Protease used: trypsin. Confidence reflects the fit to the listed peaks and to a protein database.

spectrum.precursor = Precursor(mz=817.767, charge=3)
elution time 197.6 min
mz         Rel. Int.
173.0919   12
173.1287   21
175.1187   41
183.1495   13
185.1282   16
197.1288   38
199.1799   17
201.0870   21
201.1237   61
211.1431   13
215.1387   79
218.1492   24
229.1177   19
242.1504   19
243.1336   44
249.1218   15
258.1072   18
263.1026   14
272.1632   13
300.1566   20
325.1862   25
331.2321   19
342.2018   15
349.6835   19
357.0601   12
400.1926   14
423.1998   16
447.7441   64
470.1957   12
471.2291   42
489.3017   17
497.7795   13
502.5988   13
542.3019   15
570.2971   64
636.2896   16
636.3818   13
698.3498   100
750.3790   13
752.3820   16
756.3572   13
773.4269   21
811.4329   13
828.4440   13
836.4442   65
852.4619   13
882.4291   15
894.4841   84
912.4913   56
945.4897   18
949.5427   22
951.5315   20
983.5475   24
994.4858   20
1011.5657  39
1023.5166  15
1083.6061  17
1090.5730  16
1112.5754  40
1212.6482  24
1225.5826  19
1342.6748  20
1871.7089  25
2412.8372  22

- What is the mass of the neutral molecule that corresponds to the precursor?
  That works out to 2450.279 Da: (m/z − 1.00728) × 3.

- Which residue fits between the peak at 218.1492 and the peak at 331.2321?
  The residue mass of leucine or isoleucine (L/I) is 113.0841, which matches the gap of 113.0829.

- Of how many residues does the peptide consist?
  Residues: 23.

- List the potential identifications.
  RGADAVQLTVAEQYIEAFSALAK (99%)

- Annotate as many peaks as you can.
  173.0919 (internal-AE-CO), 185.1282 (internal-AL), 197.1288 (internal-LT-H2O), 201.0870 (internal-AE), 201.1237 (y2-NH3), 215.1387 (internal-LT), 218.1492 (y2), 242.1504 (internal-QL), 243.1336 (internal-IE), 258.1072 (internal-EQ), 300.1566 (internal-VAE), 331.2321 (y3), 349.6835 (b7++), 400.1926 (b4), 447.7441 (b9-H2O++), 471.2291 (b5), 489.3017 (y5), 542.3019 (a6), 570.2971 (b6), 636.3818 (y6), 698.3498 (b7), 811.4329 (b8), 836.4442 (y8), 894.4841 (b9-H2O), 912.4913 (b9), 949.5427 (y9), 1011.5657 (b10)

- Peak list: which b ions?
  b4, b5, b6, b7, b8, b9 and b10.